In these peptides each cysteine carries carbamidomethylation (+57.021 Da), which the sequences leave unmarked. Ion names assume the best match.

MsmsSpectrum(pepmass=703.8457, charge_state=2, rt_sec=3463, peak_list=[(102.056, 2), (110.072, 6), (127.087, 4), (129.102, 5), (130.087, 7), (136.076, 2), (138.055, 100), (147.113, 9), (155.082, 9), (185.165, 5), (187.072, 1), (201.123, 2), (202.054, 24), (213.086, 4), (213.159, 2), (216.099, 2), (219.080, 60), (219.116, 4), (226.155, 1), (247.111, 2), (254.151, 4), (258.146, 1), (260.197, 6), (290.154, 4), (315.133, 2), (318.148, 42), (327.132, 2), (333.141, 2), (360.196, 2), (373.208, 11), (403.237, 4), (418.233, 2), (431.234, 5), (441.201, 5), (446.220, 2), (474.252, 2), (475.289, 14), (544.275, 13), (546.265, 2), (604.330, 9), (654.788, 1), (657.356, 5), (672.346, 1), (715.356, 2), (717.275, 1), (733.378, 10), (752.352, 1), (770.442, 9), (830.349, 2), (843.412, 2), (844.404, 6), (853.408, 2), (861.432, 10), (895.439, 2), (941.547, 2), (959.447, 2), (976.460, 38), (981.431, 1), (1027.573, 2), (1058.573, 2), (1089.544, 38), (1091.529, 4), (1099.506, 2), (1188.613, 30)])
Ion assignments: imm(E) at 102.056, y1-18 at 129.102, y1-17 at 130.087, y1 at 147.113, b2-64 at 155.082, int. VL-28 at 185.165, int. VL at 213.159, int. SQ at 216.099, b2 at 219.080, int. M[+15.9949]V-28 at 219.116, int. M[+15.9949]V at 247.111, b3-64 at 254.151, y2 at 260.197, a3 at 290.154, b3 at 318.148, int. M[+15.9949]VL at 360.196, a4 at 403.237, b4 at 431.234, y4 at 475.289, b5 at 546.265, y5 at 604.330, y6 at 733.378, y7-17 at 844.404, y7 at 861.432, y8 at 976.460, y9 at 1089.544, y10 at 1188.613
Rank 1: AM[+15.9949]VLDQEESQLK
Confidence in the match: confident, 99%
Other candidates: none
PTMs: oxidation on M2
Formula: C58H99N15O23S
Bond coverage: 9 of 11
Order not fixed by the main ion series: A1-M2, S9-Q10

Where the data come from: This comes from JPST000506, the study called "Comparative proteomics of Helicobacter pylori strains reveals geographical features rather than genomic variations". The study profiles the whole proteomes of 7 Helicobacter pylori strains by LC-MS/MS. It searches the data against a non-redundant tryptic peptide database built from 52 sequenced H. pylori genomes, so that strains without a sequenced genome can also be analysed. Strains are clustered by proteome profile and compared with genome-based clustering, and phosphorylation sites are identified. Sample details: organism: Helicobacter pylori. Enzyme: trypsin.